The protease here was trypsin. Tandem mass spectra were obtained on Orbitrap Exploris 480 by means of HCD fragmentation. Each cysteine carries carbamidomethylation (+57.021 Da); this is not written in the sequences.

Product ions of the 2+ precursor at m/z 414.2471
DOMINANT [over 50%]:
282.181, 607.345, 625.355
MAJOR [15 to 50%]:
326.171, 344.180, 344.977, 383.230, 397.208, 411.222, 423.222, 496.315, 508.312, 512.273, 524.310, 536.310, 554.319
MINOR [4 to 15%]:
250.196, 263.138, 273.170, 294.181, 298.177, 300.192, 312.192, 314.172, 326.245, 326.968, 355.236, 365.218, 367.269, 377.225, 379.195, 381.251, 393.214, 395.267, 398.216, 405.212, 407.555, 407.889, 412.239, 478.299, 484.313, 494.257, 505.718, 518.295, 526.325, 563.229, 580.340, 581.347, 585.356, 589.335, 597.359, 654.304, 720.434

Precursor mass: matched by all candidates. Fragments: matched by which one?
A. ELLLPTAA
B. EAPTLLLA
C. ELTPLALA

(C)
How many b and y ions does each candidate match? 1 for A, 2 for B and 5 for C.

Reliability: 0.98
Identified fragments: {"internal PLA": 282.18, "internal LTP-18": 294.18, "internal LTP": 312.19, "b3-18": 326.17, "b3": 344.18, "internal TPLA": 383.23, "internal PLAL": 395.27, "b4-18": 423.22, "y5": 484.31, "a5": 526.33, "b5-18": 536.31, "b5": 554.32, "y6": 585.36, "a6": 597.36, "b6-18": 607.35, "b6": 625.36, "b7-18": 720.43}